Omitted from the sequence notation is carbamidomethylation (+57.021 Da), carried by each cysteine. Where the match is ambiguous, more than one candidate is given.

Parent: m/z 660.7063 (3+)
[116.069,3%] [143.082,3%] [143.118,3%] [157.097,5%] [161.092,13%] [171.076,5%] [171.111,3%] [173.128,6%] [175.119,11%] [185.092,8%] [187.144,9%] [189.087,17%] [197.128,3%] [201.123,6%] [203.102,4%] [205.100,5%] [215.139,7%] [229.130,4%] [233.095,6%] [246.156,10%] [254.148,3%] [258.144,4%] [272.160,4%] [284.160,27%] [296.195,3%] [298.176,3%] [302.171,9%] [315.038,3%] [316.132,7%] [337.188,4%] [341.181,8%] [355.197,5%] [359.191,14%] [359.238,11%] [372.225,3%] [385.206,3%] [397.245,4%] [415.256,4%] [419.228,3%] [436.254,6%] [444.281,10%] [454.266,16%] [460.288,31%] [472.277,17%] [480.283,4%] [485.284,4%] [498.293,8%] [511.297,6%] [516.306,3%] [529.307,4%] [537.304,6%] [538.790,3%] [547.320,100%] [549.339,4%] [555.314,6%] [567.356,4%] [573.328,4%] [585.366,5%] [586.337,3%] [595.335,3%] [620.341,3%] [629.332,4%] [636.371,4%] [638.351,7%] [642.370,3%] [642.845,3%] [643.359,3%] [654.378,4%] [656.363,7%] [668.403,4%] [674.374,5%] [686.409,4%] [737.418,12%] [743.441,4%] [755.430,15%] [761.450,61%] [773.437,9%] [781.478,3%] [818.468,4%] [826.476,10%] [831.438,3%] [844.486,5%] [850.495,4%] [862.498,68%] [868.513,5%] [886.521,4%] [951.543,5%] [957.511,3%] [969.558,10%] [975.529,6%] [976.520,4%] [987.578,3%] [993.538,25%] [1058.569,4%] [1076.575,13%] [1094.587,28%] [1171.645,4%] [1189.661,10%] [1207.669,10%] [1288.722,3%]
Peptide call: TSLGITTVLTMTTLSTIAR
Conf.: 99%
Modified residues: none | Order not fixed by the main ion series: T1-S2, T13-L14
Fragment annotation: y5 at 547.320, y8 at 862.498, y7 at 761.450, y4 at 460.288, y10 at 1094.587, b3-H2O at 284.160, y9 at 993.538, b5 at 472.277, b2 at 189.087, b5-H2O at 454.266, b8-H2O at 755.430, b4 at 359.191, y10-H2O at 1076.575, a2 at 161.092, y1 at 175.119, y3 at 359.238, y11-H2O at 1189.661, a5 at 444.281, b10-H2O at 969.558, y2 at 246.156, y11 at 1207.669, internal IT-CO at 187.144, b8 at 773.437, b3 at 302.171, internal TT-H2O at 185.092, b4-H2O at 341.181, b7-H2O at 656.363, internal IT at 215.139, y9-H2O at 975.529, internal TM at 233.095, internal SL-CO at 173.128, internal SL at 201.123, b6-H2O at 555.314, internal TM-CO at 205.100, y8-H2O at 844.486, b9-H2O at 868.513, b2-H2O at 171.076, b7 at 674.374, y7-H2O at 743.441, internal GIT at 272.160, b9 at 886.521, y2-NH3 at 229.130, internal TT at 203.102, internal ITTV at 415.256, b6 at 573.328, y9-NH3 at 976.520, y5-H2O at 529.307, internal SLG at 258.144, internal GIT-H2O at 254.148, internal IT-H2O at 197.128, b10 at 987.578, y12-H2O at 1288.722, internal LG-CO at 143.118, y10-H2O 2+ at 538.790, internal LG at 171.111, y7-H2O 2+ at 372.225, y11-H2O 2+ at 595.335

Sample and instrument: The sample was taken from Homo sapiens. Digestion of the proteins employed trypsin. These are HCD spectra.